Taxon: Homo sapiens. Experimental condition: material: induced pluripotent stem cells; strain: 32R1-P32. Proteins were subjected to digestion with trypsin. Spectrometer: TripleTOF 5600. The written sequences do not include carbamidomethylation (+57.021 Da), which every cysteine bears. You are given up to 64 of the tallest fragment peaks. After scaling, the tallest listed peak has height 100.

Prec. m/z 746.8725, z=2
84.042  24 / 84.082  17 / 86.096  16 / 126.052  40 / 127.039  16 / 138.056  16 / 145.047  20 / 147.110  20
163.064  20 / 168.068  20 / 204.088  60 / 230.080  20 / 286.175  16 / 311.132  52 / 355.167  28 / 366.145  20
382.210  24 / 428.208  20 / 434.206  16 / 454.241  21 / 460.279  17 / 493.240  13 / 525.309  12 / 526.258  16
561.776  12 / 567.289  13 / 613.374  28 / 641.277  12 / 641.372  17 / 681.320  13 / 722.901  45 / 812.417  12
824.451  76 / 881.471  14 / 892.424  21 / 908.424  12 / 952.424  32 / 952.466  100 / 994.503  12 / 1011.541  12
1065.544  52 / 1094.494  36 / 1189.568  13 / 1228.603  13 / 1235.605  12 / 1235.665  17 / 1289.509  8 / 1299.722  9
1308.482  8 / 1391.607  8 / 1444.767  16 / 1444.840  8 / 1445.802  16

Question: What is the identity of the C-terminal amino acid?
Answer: Lysine, K.

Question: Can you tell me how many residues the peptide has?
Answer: 13 residues long.

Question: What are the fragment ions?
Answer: y8 (952.47); b3-H2O (311.13); y9 (1065.54); y1 (147.11); b4 (428.21); imm(K-NH3) (84.08); y11 (1235.67); imm(L/I) (86.10); y4 (526.26); y5 (641.28)

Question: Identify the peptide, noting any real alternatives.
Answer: EQAVIPLTDSEYK
Conf.: almost certain, 99%

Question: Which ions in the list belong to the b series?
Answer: b4.